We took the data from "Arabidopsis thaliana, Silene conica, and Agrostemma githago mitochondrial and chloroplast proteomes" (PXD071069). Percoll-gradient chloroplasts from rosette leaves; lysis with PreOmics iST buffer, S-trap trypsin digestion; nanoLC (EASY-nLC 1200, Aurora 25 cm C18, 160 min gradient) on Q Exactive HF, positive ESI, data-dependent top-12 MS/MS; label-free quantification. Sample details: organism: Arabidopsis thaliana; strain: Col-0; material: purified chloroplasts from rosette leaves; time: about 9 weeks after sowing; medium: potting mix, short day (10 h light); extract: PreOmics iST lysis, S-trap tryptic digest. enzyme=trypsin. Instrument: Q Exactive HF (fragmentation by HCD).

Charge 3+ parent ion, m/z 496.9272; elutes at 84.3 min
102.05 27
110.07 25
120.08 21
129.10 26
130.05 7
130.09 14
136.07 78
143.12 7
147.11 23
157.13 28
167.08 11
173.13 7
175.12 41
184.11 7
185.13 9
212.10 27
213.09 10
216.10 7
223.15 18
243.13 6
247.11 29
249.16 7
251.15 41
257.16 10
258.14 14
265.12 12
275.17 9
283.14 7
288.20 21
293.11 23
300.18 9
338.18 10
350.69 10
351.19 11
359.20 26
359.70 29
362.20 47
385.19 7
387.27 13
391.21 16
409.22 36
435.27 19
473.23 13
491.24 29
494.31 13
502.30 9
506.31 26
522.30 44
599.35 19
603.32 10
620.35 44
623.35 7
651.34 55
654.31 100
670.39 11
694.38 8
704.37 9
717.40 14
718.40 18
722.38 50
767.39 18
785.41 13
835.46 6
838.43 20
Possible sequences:
1. HLSALEAIYESQK (99%)
PTMs: none
Monoisotopic mass: 1487.7620 Da
Precursor error: -1.5 ppm
Neutral mass: 1487.760 Da
Peaks accounted for:
102.05	Imm-E
110.07	Imm-H
129.10	y1-H2O+
130.09	y1-NH3+
136.07	Imm-Y
147.11	y1+
157.13	int. AL-CO
185.13	int. AL
216.10	int. SQ
223.15	a2+
243.13	int. LE
251.15	b2+
257.16	y2-H2O+
258.14	y2-NH3+
265.12	int. YE-CO
275.17	y2+
293.11	int. YE
338.18	b3+
362.20	y3+
391.21	b4-H2O+
409.22	b4+
473.23	y4-H2O+
491.24	y4+
494.31	a5+
522.30	b5+
623.35	a6+
651.34	b6+
654.31	y5+
694.38	a7+
704.37	b7-H2O+
722.38	b7+
767.39	y6+
835.46	b8+
838.43	y7+
Looks chimeric with: EM(ox)IQAIDAPDIVR, 3+, precursor 496.26. Ions: y1+ 175.12, y3+ 387.27, y4+ 502.30, y5+ 599.35, y6+ 670.39, y7+ 785.41